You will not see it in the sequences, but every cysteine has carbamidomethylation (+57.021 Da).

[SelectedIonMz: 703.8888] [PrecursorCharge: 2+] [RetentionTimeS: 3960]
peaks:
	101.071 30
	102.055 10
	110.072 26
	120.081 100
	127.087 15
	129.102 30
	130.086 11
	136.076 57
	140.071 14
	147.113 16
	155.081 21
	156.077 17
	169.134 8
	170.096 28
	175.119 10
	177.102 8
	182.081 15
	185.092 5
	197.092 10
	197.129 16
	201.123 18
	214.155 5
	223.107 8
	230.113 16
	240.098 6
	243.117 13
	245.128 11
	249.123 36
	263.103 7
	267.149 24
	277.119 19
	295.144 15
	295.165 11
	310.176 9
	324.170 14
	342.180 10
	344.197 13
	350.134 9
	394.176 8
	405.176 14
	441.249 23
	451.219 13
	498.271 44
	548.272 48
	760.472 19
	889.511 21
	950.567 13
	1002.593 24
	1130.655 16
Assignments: 101.07: Imm-Q, 102.06: Imm-E, 120.08: Imm-F, 136.08: Imm-Y, 169.13: internal PV-CO, 182.08: y1, 197.13: internal PV, 249.12: a2, 277.12: b2, 295.17: y2, 405.18: b3, 498.27: b8-H2O++, 760.47: y6, 889.51: y7, 1002.59: y8, 1130.66: y9
Interpretation: FEQLELRPVLY (prob. 99%)
Mods: none; Molecular formula: C67H103N15O18; Error: +1.8 ppm; Intensity explained: 47%; Backbone bonds with an ion: 6 of 10; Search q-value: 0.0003; Protein's organism: Equus caballus; Neutral mass: 1405.763 Da; Peptide ends: one end was not made by the enzyme

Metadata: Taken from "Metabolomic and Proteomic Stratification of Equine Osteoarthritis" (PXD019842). The sample originates from Equus caballus. Synovial fluid from horses with varying osteoarthritis severity was analysed by label-free proteomics, both native and after ProteoMiner depletion. The study aims to find protein markers that stratify osteoarthritis severity. Experimental condition: material: synovial fluid; extract: ProteoMiner depleted. Cleaved with trypsin. Measured on Q Exactive.